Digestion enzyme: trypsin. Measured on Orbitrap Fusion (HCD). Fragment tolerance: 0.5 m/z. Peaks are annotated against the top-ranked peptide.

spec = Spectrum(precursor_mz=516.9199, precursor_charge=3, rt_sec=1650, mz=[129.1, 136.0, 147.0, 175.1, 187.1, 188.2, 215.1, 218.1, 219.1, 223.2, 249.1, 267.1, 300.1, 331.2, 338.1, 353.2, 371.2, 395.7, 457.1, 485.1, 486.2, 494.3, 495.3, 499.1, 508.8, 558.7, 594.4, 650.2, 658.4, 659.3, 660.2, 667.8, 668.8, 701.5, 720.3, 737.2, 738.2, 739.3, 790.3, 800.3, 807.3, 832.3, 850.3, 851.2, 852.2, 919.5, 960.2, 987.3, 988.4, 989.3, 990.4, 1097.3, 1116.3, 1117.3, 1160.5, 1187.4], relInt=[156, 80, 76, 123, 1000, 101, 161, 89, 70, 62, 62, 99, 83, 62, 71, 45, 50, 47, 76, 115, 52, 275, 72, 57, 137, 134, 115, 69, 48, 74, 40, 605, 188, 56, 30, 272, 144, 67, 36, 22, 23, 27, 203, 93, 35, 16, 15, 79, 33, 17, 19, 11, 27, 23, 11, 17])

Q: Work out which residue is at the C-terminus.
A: Arginine [R].

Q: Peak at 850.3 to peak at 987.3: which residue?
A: Here the gap is 137.0, a match for histidine (H) with its residue mass of 137.1.

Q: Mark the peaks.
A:
175.1: y1
650.2: y5
737.2: y6
850.3: y7
987.3: y8
494.3: y8++
1116.3: y9
558.7: y9++
1187.4: y10
594.4: y10++
667.8: y11++
215.1: b2
832.3: y7-H2O
485.1: y8-H2O++
187.1: a2
738.2: y6 M+1
851.2: y7 M+1
988.4: y8 M+1
1117.3: y9 M+1

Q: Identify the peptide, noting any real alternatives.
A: TIFAEHISDECKR
Confidence: 0.99

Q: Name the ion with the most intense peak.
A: At m/z 187.1: a2, corresponding to the first 2 residues (TI), charge 1+, minus CO.

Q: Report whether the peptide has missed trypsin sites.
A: 1 altogether: after K12.